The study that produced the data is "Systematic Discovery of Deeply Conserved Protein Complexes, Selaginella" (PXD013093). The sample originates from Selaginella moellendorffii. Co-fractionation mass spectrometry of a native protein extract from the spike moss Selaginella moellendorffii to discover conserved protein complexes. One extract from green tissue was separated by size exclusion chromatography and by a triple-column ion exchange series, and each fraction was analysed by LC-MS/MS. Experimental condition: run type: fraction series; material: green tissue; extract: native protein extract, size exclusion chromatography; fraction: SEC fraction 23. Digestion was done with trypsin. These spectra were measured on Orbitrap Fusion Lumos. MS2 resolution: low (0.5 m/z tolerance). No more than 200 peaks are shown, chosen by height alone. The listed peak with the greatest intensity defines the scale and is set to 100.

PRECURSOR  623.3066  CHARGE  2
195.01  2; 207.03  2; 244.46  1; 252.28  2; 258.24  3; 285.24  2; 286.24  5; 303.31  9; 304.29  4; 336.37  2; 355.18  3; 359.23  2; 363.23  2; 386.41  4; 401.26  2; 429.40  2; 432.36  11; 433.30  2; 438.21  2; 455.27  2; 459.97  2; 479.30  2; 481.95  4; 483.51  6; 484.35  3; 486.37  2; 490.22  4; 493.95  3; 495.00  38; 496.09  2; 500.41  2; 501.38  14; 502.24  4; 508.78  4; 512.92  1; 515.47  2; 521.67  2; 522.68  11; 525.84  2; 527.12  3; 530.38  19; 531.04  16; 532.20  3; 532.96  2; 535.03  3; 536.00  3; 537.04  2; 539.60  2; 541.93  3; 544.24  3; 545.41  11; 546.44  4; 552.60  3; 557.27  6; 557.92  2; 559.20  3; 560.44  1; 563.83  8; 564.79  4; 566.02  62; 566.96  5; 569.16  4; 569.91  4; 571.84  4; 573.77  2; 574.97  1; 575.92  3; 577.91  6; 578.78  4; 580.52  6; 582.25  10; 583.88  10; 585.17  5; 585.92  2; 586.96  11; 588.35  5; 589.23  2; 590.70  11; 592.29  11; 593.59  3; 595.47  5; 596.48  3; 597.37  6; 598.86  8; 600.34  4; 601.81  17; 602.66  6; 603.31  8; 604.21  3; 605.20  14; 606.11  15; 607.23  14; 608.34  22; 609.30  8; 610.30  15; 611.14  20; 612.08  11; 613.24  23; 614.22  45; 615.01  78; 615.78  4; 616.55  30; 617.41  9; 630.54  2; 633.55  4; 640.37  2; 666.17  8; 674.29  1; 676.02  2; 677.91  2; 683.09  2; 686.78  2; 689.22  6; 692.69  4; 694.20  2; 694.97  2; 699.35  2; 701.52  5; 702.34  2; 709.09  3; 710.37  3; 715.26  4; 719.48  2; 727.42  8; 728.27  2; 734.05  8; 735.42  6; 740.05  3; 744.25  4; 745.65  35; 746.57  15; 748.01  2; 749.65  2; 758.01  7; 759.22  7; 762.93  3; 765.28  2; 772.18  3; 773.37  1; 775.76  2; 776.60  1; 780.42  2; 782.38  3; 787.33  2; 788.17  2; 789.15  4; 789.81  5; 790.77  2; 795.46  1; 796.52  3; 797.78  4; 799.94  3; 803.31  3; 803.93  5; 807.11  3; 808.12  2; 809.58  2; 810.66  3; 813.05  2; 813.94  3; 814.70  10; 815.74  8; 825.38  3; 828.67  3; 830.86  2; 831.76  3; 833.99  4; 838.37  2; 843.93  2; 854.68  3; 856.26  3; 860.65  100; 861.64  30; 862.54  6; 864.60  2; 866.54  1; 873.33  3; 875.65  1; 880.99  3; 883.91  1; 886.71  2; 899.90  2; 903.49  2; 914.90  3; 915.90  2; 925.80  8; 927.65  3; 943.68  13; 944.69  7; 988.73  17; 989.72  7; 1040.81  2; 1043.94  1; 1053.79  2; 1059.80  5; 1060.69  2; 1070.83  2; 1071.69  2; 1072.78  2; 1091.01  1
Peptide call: DAAKDEALEQR
Estimated confidence: high, 99%
Modified residues: none; Precursor error: -0.8 ppm; Bonds covered: 9 of 10; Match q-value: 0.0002
Peak identities: 258.24 b3 | 303.31 y2 | 386.41 b4 | 432.36 y3 | 433.30 y3 M+1 | 495.00 y8^2+ | 501.38 b5 | 502.24 b5 M+1 | 530.38 y9^2+ | 545.41 y4 | 546.44 y4 M+1 | 566.02 y10^2+ | 614.22 p-H2O^2+ | 616.55 y5 | 617.41 y5 M+1 | 630.54 b6 | 701.52 b7 | 702.34 b7 M+1 | 745.65 y6 | 746.57 y6 M+1 | 814.70 b8 | 860.65 y7 | 861.64 y7 M+1 | 943.68 b9 | 944.69 b9 M+1 | 988.73 y8 | 989.72 y8 M+1 | 1059.80 y9 | 1060.69 y9 M+1